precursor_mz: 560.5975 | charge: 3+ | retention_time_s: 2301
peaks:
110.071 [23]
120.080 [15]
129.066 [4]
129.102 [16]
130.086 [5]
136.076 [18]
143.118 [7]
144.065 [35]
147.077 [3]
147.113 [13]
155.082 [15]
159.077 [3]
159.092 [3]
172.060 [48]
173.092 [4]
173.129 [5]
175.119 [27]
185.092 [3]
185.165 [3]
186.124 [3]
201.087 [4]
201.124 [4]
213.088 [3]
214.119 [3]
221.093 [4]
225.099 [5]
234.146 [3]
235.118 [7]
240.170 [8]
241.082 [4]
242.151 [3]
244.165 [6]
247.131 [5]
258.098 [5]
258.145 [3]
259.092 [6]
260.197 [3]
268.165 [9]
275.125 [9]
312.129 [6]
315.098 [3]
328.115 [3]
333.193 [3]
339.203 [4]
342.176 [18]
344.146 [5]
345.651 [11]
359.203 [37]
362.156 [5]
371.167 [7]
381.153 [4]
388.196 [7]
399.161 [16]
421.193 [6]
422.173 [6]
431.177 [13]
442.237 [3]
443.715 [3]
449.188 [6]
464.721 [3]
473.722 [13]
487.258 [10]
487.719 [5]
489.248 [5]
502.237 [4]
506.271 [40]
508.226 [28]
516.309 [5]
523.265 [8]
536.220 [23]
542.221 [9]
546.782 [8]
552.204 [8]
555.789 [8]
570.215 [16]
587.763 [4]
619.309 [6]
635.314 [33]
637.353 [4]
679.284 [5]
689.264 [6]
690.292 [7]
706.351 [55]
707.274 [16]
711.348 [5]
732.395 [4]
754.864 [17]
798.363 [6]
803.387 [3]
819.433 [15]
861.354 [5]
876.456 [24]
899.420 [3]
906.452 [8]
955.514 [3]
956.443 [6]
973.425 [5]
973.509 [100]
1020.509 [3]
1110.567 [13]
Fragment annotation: 175.119 [y1] | 359.203 [y3] | 506.271 [y4] | 635.314 [y5] | 706.351 [y6] | 819.433 [y7] | 876.456 [y8] | 973.509 [y9] | 487.258 [y9++] | 1110.567 [y10] | 555.789 [y10++] | 711.348 [y13++] | 754.864 [y14++] | 172.060 [b1] | 259.092 [b2] | 570.215 [b5] | 707.274 [b6] | 861.354 [b8] | 431.177 [b8++] | 487.719 [b9++] | 587.763 [b11++] | 342.176 [y3-NH3] | 489.248 [y4-NH3] | 546.782 [y10-H2O++] | 241.082 [b2-H2O] | 328.115 [b3-H2O] | 552.204 [b5-H2O] | 689.264 [b6-H2O] | 422.173 [b8-H2O++] | 144.065 [a1] | 542.221 [a5] | 155.082 [internal PG] | 173.092 [internal AE-CO] | 185.092 [internal PS] | 201.087 [internal AE] | 225.099 [internal SH] | 235.118 [internal HP] | 242.151 [internal GIA] | 247.131 [internal HH-CO] | 268.165 [internal PGI] | 275.125 [internal HH] | 312.129 [internal SSH] | 339.203 [internal PGIA] | 344.146 [internal SHH-H2O] | 362.156 [internal SHH] | 399.161 [internal SSSH] | 449.188 [internal SSHH] | 110.071 [Imm-H] | 120.080 [Imm-F]
Putative peptide: [+42.0106]-ESSSHHPGIAEFPSR (confident, 99%)
Modifications: acetylation on the N-terminus
Molecular formula: C72H106N22O25
Monoisotopic mass: 1678.7699 Da
Species: Homo sapiens
Residues the ladder does not order: S3-H5, P13-S14

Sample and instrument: The specimen is from Homo sapiens. Recorded for this sample: clinical group: histologically normal; time: adult; material: platelets; extract: SDS-PAGE gel protein fractionation; method: gel fractionation, LTQ Orbitrap Elite; fraction: 08. Enzyme used for proteolysis: trypsin. Dissociation method: HCD.